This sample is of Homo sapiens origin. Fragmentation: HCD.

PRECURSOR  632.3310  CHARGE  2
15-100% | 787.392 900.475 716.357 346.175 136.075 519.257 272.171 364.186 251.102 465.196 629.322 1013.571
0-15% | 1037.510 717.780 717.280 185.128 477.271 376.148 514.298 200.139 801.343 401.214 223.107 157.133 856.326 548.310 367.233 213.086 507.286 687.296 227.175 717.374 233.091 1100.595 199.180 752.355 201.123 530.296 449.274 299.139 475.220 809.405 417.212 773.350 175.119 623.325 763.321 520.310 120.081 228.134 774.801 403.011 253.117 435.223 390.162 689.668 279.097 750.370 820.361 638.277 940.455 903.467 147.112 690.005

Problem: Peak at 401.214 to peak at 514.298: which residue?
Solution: The gap equals 113.084 and corresponds to leucine or isoleucine (L/I), which has a residue mass of 113.084.

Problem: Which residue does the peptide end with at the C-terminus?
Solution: R (arginine).

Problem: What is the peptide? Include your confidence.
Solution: YSILASDLEPR - almost certain

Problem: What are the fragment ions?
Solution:
m/z 136.075: imm. Y
m/z 157.133: int LA-CO
m/z 175.119: y1
m/z 185.128: int LA
m/z 199.180: int IL-CO
m/z 201.123: int SI
m/z 223.107: a2
m/z 227.175: int IL
m/z 233.091: b2-H2O
m/z 251.102: b2
m/z 272.171: y2
m/z 346.175: b3-H2O
m/z 364.186: b3
m/z 401.214: y3
m/z 449.274: a4
m/z 477.271: b4
m/z 507.286: y9++
m/z 514.298: y4
m/z 520.310: a5
m/z 530.296: b5-H2O
m/z 548.310: b5
m/z 623.325: parent-H2O++
m/z 629.322: y5
m/z 716.357: y6
m/z 750.370: b7
m/z 787.392: y7
m/z 900.475: y8
m/z 1013.571: y9
m/z 1100.595: y10

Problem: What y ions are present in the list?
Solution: y1, y2, y3, y4, y5, y6, y7, y8, y9 and y10.

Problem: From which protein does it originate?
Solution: Protocadherin gamma-B1 (PCDHGB1, Q9Y5G3), residues 485 to 495.